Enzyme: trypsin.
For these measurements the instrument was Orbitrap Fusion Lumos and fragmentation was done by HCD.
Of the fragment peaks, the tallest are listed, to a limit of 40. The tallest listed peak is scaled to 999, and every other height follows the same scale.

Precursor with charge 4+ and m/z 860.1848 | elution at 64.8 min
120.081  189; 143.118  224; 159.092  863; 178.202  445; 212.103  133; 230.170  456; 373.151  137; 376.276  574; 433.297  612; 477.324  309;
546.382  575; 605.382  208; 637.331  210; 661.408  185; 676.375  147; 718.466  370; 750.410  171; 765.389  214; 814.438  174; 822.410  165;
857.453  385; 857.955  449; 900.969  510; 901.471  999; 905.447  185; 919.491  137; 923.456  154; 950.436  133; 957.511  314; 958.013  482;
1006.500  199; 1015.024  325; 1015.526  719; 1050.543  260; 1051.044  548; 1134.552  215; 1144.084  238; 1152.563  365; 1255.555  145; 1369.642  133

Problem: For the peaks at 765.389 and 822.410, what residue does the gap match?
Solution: The interval measures 57.021 and matches glycine (G), residue mass 57.021.

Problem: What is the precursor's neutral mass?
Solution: 3436.710 Da. Working: subtract the proton mass 1.00728 from the m/z, then multiply by 4.

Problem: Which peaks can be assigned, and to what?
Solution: 376.28 (y1), 433.30 (y2), 546.38 (y3), 661.41 (y4), 919.49 (y6), 676.38 (y9^2), 857.45 (y12^2), 900.97 (y13^2), 957.51 (y14^2), 1015.02 (y15^2), 1050.54 (y16^2), 637.33 (b6), 765.39 (b7), 822.41 (b8), 923.46 (b9), 1152.56 (b11), 905.45 (b9-H2O), 1006.50 (b10-H2O), 1134.55 (b11-H2O), 143.12 (a2), 373.15 (int(WAD)), 120.08 (immonium F), 159.09 (immonium W), 230.17 (cleaved tag), 857.96 (y12^2 iso1), 901.47 (y13^2 iso1), 958.01 (y14^2 iso1), 1015.53 (y15^2 iso1), 1051.04 (y16^2 iso1)

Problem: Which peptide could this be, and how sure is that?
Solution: AVTLHDQGTTQWADLSSQFYLREEDIGK[+229.1629] (99%)

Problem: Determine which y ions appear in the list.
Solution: y1, y2, y3, y4, y6, y9, y12, y13, y14, y15 and y16.

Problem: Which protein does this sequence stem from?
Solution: Ubiquitin-like modifier-activating enzyme 1 (Uba1, Q02053), residues 98 to 125.